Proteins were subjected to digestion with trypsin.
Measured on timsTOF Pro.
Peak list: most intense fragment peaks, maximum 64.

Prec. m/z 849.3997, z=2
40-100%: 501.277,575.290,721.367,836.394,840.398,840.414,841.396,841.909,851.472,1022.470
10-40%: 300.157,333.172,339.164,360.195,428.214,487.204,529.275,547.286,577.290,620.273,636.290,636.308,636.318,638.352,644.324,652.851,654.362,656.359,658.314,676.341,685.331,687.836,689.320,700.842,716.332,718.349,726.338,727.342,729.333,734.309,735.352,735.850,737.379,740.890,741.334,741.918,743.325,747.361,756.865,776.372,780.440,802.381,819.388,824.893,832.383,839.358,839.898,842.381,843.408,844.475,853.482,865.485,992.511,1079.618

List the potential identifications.
IDAQFTWN[Deamidated]GYPAGTR (prob. 99%)

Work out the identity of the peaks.
501.277 y5 | 721.367 y7 | 836.394 y8 | 1022.470 y9 | 735.352 y13++ | 300.157 b3 | 428.214 b4 | 575.290 b5 | 676.341 b6 | 726.338 y13-H2O++ | 658.314 b6-H2O | 840.398 precursor-H2O++ | 735.850 y13++ 13C

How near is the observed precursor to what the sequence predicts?
We calculate m/z 849.3995, so the error is +0.2 ppm.